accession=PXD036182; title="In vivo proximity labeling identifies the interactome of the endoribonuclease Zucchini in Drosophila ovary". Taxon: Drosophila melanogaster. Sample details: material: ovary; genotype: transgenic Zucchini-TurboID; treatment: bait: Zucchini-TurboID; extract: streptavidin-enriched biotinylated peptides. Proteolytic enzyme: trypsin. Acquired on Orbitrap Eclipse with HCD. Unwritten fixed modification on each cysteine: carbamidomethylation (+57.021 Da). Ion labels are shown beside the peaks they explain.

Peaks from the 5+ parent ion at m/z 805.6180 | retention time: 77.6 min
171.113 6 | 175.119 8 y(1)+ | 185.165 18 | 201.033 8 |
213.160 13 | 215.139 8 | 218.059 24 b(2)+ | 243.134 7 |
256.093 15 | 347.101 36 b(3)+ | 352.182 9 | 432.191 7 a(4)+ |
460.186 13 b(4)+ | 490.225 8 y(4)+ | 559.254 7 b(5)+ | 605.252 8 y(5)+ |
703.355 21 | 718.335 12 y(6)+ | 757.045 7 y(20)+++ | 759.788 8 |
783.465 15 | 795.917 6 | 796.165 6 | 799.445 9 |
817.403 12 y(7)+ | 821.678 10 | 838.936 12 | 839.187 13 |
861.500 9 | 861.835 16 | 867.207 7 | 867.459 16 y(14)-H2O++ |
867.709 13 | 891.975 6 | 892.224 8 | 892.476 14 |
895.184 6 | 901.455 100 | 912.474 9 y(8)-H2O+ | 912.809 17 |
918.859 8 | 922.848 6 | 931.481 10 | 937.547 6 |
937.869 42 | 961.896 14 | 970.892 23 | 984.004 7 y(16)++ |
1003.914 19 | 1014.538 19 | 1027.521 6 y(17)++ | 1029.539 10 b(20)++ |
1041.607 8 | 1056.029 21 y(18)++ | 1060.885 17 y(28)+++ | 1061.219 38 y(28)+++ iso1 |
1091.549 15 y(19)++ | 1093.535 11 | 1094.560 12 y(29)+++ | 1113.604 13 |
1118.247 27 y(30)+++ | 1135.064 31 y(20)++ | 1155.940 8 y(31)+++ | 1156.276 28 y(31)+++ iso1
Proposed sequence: GCEIVIATPGRLIDFLSAGSTNLKRCTYLVLDEADR (firm, 99%)
PTMs: only the fixed ones
Theoretical neutral mass: 4023.0558 Da
Observed mass: 4023.054 Da
Residues whose order the peaks leave open: G1-C2, P9-L16, T21-L29, E33-D35